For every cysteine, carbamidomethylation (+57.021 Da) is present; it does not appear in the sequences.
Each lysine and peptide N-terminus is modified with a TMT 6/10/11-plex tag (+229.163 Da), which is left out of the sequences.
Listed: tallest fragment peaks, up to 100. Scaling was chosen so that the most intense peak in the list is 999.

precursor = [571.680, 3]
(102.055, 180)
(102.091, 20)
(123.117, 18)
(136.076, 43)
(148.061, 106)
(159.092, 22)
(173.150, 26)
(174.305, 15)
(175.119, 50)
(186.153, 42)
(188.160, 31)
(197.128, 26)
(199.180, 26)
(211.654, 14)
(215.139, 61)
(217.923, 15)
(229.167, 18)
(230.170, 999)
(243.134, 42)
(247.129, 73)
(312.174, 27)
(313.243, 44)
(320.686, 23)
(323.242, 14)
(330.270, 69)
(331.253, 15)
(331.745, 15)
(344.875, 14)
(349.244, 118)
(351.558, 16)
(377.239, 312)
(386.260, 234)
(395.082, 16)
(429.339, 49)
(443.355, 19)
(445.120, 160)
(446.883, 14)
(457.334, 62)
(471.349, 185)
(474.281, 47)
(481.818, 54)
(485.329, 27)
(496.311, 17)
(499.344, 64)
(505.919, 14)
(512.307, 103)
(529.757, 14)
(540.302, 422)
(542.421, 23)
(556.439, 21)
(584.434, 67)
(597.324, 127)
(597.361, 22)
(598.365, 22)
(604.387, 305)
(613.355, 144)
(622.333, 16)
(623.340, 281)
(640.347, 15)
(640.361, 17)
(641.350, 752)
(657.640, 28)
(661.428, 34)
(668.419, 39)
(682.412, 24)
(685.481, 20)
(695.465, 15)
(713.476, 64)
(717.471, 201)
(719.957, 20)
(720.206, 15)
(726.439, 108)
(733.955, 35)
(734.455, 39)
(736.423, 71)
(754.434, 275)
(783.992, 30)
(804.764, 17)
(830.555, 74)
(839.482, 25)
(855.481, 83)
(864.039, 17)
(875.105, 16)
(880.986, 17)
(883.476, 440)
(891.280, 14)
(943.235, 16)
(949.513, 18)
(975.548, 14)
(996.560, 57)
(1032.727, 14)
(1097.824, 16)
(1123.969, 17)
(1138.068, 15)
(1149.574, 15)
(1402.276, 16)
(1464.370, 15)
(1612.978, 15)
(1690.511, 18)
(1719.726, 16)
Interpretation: FYTIEILKVE (99%)
Formula: C77[13C]8H135N13[15N]2O21
Monoisotopic mass: 1712.0166 Da
Intensity explained: 74%
From protein: Prolactin-inducible protein (PIP, P12273)
Residues: 137-146
Precursor neutral mass: 1712.018 Da
Order not fixed by the main ion series: none
Fragment matches:
ion	m/z
y1	148.061
y2	247.129
y3	604.387
y4	717.471
y5	830.555
b1	377.239
b2	540.302
b3	641.350
b4	754.434
b5	883.476
b6	996.560
b8 2+	733.955
b3-H2O	623.340
b4-H2O	736.423
a1	349.244
a2	512.307
a3	613.355
a4	726.439
a5	855.481
TI-H2O internal	197.128
TI internal	215.139
IE internal	243.134
KV-CO internal	429.339
LK-CO internal	443.355
KV internal	457.334
LK internal	471.349
ILK internal	584.434
EILK internal	713.476
E immonium	102.055
Y immonium	136.076
cleaved tag	230.170
b8 2+ isotope	734.455

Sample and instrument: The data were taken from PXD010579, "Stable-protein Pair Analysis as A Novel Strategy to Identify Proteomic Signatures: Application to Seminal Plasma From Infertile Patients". The sample was taken from Homo sapiens. Sample conditions: material: seminal plasma. Digestion: trypsin. Spectra were acquired by HCD fragmentation; the instrument was LTQ Orbitrap Velos.